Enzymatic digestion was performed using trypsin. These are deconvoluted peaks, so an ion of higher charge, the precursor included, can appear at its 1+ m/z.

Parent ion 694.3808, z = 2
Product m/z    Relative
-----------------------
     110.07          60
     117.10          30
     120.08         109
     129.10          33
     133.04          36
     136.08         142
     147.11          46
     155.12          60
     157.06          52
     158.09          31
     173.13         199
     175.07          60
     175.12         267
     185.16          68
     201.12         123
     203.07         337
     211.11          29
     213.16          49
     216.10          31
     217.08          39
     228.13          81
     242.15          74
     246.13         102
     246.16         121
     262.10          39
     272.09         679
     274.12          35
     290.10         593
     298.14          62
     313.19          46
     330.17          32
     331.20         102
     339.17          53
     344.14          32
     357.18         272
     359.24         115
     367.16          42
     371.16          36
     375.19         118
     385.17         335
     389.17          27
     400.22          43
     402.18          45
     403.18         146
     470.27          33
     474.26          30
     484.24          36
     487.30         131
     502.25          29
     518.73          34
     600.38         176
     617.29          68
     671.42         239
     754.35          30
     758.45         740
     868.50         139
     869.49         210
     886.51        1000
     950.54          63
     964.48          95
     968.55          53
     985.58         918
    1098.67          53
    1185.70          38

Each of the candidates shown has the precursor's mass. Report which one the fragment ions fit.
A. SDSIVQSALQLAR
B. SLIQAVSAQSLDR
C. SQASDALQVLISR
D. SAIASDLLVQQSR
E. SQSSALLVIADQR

SDSIVQSALQLAR, candidate A.

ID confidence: 99%
Ions assigned: 886.51 [y8] | 985.58 [y9] | 758.45 [y7] | 272.09 [b3-H2O] | 290.10 [b3] | 203.07 [b2] | 385.17 [b4-H2O] | 175.12 [y1] | 671.42 [y6] | 869.49 [y8-NH3] | 173.13 [int(SI-CO)] | 600.38 [y5] | 403.18 [b4] | 868.50 [y8-H2O] | 487.30 [y4] | 201.12 [int(SI)] | 246.16 [y2] | 375.19 [a4] | 359.24 [y3] | 228.13 [int(VQ)] | 242.15 [int(LQ)] | 185.16 [int(IV-CO)] | 175.07 [a2] | 968.55 [y9-NH3] | 1098.67 [y10] | 213.16 [int(IV)] | 313.19 [int(ALQ)] | 400.22 [int(QSAL)] | 262.10 [a3] | 1185.70 [y11] | 484.24 [b5-H2O] | 470.27 [y4-NH3] | 216.10 [int(QS)] | 158.09 [y1-NH3] | 474.26 [a5] | 502.25 [b5]